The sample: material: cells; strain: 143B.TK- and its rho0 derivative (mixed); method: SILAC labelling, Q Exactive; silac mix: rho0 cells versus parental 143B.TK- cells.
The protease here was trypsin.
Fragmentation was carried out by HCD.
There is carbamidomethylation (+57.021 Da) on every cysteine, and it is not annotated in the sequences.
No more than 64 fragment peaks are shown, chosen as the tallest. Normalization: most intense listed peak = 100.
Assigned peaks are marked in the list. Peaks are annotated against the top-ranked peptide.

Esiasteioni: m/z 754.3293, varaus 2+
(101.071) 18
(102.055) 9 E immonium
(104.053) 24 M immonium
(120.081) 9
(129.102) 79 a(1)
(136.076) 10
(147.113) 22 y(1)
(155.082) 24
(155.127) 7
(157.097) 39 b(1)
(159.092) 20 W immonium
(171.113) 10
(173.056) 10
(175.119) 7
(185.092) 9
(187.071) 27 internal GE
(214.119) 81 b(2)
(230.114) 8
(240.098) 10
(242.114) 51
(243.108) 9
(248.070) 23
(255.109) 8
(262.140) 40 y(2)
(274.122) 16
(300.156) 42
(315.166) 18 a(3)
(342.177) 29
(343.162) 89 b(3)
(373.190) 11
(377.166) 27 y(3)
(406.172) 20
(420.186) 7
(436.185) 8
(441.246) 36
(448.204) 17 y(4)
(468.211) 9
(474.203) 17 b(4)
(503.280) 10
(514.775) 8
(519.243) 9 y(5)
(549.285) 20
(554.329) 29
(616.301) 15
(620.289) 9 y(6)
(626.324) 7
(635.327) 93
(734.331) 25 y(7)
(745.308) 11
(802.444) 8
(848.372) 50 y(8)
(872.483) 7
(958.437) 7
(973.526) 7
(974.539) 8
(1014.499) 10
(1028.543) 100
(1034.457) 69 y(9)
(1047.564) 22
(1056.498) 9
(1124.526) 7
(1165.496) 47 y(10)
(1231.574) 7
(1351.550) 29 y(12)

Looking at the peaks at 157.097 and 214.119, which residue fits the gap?
The gap is 57.022, which matches glycine (G), residue mass 57.021.

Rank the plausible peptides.
* (carb)-LGEMWNNTAADDK (99%)